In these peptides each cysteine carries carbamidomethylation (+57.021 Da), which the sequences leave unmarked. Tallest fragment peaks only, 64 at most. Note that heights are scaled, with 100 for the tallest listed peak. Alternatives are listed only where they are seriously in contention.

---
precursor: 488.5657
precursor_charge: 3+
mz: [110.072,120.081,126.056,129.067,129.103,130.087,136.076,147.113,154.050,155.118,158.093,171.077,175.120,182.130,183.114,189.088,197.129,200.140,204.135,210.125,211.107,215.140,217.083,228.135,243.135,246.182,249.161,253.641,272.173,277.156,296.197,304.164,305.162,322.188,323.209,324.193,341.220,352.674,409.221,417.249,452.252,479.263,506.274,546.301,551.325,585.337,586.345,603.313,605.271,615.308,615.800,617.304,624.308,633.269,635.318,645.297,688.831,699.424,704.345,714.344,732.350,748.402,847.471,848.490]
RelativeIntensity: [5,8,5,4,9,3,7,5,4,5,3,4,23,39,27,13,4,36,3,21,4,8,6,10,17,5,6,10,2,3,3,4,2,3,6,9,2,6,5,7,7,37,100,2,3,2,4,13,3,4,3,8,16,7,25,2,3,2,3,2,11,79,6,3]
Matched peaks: 175.120 y_1 +R | 304.164 y_2 +E | 417.249 y_3 +L | 603.313 y_5 +GE | 732.350 y_6 +E | 624.308 y_10^2 | 688.831 y_11^2 +E | 217.083 b_2 +SE | 633.269 b_5 +MRE | 645.297 b_11^2 | 158.093 y_1-NH3 | 714.344 y_6-H2O | 615.308 y_10-H2O^2 | 615.800 y_10-NH3^2 | 189.088 a_2 | 605.271 a_5
Suggested sequence: SEMREVEGELER
ID confidence: very strong
Mods: none; Species: Homo sapiens

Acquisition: Organism of origin: Homo sapiens. Conditions of this sample: material: integrin adhesion complexes from keratinocytes; time: 72 h culture; extract: DTBP-crosslinked integrin adhesion complex isolation, in-gel trypsin digestion. Enzyme used for proteolysis: trypsin. Mass spectrometer used: Q Exactive HF.